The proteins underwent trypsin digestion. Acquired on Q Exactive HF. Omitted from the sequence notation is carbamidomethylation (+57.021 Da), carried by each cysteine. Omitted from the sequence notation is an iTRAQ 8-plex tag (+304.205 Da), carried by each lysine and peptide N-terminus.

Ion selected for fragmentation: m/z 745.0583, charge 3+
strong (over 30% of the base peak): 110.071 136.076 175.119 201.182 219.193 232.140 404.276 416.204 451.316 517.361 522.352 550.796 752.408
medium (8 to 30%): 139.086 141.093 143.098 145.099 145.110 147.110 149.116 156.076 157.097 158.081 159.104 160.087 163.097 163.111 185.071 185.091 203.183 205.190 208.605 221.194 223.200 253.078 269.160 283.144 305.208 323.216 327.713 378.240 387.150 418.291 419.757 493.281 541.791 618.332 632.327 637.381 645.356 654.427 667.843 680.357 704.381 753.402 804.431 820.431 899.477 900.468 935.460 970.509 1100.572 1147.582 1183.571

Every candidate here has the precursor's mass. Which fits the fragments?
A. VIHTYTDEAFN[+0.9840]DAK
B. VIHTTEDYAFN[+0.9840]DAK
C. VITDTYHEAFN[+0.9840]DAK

Answer: B, VIHTTEDYAFN[+0.9840]DAK. The counts of b and y ions that match are 13 for A, 16 for B and 10 for C.

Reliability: 99%
Ion assignments: y1 451.316, y2 522.352, y3 637.381, y4 752.408, y5 899.477, y6 970.509, b1 404.276, b2 517.361, b3 654.427, b3²⁺ 327.713, b4²⁺ 378.240, b6²⁺ 493.281, b7 1100.572, b7²⁺ 550.796, b8²⁺ 632.327, b9²⁺ 667.843, b5-H2O²⁺ 419.757, b7-H2O²⁺ 541.791, immonium H 110.071, immonium Y 136.076